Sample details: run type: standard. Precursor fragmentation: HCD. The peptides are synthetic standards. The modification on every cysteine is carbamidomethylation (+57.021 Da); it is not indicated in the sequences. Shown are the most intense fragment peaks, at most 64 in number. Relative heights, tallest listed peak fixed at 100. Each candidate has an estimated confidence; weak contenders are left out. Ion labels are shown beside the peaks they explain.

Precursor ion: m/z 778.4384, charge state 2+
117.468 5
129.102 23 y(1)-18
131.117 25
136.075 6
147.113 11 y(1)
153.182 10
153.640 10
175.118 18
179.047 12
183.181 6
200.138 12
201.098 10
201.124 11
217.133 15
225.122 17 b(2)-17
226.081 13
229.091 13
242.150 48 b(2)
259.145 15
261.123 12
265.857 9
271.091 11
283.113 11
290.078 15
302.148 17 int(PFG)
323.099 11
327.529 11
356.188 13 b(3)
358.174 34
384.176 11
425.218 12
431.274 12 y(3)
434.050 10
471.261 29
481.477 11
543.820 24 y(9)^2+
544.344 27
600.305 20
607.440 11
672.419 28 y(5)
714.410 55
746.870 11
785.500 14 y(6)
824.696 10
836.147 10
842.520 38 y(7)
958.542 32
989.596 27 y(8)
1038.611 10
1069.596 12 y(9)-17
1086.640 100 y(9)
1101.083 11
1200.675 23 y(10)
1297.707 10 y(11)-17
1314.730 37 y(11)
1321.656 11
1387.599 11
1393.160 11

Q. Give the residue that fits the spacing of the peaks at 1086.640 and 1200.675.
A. The distance between the peaks is 114.035, which fits the residue mass of asparagine (N), 114.043.

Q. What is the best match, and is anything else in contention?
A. IQNNPFGIQIQRK 0.99

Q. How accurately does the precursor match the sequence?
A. Theoretical m/z = 778.4388, thus error = -0.5 ppm.

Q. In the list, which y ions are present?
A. y1, y3, y5, y6, y7, y8, y9, y10 and y11.

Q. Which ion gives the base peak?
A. mz=1086.640; ion=y(9); description=the last 9 residues (PFGIQIQRK), charge 1+